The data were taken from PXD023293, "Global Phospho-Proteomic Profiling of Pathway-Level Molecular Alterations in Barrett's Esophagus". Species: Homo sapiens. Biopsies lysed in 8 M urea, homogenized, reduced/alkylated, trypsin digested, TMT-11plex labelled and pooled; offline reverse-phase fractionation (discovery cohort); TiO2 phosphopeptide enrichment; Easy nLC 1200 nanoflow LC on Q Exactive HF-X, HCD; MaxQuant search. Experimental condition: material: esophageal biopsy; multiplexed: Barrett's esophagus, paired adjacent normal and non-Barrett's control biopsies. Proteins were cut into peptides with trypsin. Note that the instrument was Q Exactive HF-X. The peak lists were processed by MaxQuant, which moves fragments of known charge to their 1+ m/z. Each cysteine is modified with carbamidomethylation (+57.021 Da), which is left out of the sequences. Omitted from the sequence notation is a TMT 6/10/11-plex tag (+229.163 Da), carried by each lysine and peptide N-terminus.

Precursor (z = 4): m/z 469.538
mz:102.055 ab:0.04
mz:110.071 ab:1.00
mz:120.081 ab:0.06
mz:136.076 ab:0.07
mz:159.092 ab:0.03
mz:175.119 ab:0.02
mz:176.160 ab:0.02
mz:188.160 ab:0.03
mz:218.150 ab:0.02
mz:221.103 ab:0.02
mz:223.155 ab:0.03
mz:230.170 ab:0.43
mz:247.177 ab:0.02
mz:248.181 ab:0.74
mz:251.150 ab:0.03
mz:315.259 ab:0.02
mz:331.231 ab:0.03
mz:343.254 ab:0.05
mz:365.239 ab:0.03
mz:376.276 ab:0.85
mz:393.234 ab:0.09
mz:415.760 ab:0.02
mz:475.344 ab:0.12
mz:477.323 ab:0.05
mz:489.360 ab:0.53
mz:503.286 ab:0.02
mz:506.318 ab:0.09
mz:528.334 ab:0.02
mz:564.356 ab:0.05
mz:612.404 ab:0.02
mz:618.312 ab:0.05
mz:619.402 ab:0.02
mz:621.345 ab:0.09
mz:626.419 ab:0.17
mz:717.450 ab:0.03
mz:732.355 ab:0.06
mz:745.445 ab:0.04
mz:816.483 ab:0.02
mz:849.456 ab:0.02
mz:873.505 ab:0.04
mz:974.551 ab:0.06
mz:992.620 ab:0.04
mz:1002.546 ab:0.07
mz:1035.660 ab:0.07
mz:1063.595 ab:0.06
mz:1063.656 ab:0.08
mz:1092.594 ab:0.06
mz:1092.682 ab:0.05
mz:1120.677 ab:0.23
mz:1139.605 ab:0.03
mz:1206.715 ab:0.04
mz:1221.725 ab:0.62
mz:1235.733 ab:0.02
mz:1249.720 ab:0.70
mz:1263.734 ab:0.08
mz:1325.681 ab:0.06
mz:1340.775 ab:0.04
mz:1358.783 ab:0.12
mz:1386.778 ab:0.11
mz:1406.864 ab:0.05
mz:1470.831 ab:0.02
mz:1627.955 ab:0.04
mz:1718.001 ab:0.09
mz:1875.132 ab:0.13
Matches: {"YLDIDKGHVK": 0.99}
Formula: C78[13C]12H146N17[15N]3O22
Monoisotopic mass: 1874.1234 Da
Matched intensity: 39%
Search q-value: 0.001
Source protein: ATP-dependent RNA helicase DDX1 (DDX1, Q92499)
Protein positions: 195-204
Neutral mass: 1874.123 Da
Cleavage: one end was not made by the enzyme
Stretches of unproven order: I4-D5
Ion assignments:
imm(H) 110.071
imm(Y) 136.076
intact tag 230.170
a1 365.239
y1 376.276
b1 393.234
y2 475.344
b2 506.318
y3 612.404
b3 621.345
b5 849.456
b6 1206.715
a7 1235.733
b7 1263.734
parent 1875.132